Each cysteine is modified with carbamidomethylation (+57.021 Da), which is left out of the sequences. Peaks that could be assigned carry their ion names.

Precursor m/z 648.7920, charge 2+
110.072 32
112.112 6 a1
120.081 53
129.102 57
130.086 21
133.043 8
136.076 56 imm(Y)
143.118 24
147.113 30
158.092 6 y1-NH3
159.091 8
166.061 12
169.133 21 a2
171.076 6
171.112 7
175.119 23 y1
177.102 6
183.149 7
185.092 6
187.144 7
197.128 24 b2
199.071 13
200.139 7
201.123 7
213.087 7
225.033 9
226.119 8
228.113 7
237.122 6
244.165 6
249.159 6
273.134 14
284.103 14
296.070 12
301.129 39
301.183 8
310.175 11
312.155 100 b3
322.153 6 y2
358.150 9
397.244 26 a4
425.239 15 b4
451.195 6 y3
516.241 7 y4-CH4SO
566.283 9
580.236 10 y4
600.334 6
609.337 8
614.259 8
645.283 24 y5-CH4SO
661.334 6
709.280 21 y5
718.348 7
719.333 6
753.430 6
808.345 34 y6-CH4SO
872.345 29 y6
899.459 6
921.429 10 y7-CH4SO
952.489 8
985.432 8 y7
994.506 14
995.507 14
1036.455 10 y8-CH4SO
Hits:
1. [Delta:H(2)C(2)]-LGDLYEEEM[Oxidation]R	0.85
Monoisotopic mass: 1295.5704 Da
Precursor mass error: -0.7 ppm
Share of listed intensity explained: 44%
Species: Homo sapiens

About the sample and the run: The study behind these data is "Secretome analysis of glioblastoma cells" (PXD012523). Sample organism: Homo sapiens. Experimental condition: strain: LN308 glioblastoma cell line; material: conditioned medium (secretome); medium: serum-free DMEM; extract: ethanol-precipitated proteins, tryptic digest. The digestion used trypsin. The fragmentation method was HCD, and the measurements were made on Q Exactive.